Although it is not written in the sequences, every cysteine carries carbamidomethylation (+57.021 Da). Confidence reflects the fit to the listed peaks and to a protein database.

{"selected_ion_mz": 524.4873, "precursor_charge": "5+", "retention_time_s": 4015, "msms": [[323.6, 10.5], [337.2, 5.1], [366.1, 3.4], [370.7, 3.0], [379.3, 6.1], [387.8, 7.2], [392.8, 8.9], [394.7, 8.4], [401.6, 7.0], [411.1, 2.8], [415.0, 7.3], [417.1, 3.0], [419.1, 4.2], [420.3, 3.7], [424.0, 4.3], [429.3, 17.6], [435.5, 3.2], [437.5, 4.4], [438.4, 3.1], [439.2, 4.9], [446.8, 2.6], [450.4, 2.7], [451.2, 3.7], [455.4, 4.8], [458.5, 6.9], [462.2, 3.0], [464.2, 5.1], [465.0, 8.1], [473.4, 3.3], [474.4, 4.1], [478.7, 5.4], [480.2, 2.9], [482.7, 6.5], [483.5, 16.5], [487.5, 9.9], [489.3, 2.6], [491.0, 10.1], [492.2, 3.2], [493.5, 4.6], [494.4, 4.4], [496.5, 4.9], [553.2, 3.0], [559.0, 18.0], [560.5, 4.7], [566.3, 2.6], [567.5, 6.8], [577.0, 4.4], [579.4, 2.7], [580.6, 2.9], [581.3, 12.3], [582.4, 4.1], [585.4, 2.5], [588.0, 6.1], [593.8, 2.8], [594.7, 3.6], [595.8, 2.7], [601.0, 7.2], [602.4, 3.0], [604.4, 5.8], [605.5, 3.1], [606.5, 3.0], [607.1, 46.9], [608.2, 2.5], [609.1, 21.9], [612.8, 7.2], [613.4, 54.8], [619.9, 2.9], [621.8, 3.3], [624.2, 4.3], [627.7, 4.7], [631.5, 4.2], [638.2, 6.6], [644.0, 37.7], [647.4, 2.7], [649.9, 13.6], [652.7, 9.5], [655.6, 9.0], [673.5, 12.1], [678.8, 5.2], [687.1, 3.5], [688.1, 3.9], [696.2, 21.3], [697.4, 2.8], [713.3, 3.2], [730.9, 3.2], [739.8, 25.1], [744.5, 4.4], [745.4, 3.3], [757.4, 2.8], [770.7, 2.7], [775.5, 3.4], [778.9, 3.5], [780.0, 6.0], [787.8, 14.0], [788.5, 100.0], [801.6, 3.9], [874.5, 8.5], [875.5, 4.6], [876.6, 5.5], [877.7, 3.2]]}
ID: GLQRFAQGSVPSSGIEKPTVKRFE (confidence 0.99)
Chemical formula: C116H188N34O35 | Intensity explained: 15% | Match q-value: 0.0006 | Protein match: FACT complex subunit spt16 (spt16, O94267) | Order not shown by the fragments: G1-A6, G8-V10, S13-V20, R22-E24
Fragment assignments:
y17(3+): 607.1
y13(2+): 739.8
y12(2+): 696.2
y14(2+): 787.8
b6: 673.5
y3: 451.2
y4: 579.4

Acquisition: Taxonomy: Schizosaccharomyces pombe OY26. Conditions of this sample: strain: oy26; material: whole cell lysate; extract: in-gel digest with GluC. Cleavage enzyme: Glu-C. Acquisition: CID on LTQ Orbitrap Elite. Expect fragment mass errors of up to 0.5 m/z.